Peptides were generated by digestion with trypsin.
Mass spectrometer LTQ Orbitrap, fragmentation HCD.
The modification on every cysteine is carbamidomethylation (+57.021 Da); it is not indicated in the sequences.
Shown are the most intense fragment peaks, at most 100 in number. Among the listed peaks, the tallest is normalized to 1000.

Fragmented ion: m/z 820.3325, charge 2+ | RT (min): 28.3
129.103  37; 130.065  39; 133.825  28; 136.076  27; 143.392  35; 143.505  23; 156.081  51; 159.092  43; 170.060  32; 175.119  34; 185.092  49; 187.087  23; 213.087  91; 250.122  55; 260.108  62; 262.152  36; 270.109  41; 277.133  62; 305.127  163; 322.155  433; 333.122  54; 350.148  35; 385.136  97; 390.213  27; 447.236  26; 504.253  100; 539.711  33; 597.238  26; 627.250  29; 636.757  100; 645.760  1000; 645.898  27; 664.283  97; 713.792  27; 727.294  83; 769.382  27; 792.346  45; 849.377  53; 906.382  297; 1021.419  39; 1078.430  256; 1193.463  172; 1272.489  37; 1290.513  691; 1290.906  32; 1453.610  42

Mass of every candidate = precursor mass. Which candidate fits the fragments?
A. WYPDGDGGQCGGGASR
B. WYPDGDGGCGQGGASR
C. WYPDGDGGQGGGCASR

Option A.

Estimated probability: 99%
Fragment matches:
ion	m/z
y1	175.119
y2	262.152
y4	390.213
y5	447.236
y6	504.253
y7	664.283
y8	792.346
y9	849.377
y10	906.382
y11	1021.419
y12	1078.430
y12++	539.711
y13	1193.463
y13++	597.238
y14	1290.513
y14++	645.760
y15++	727.294
b2	350.148
y14-H2O	1272.489
y14-H2O++	636.757
a2	322.155
int PD-CO	185.092
int PD	213.087
int PDG	270.109
int PDGD	385.136
Imm-Y	136.076
Imm-W	159.092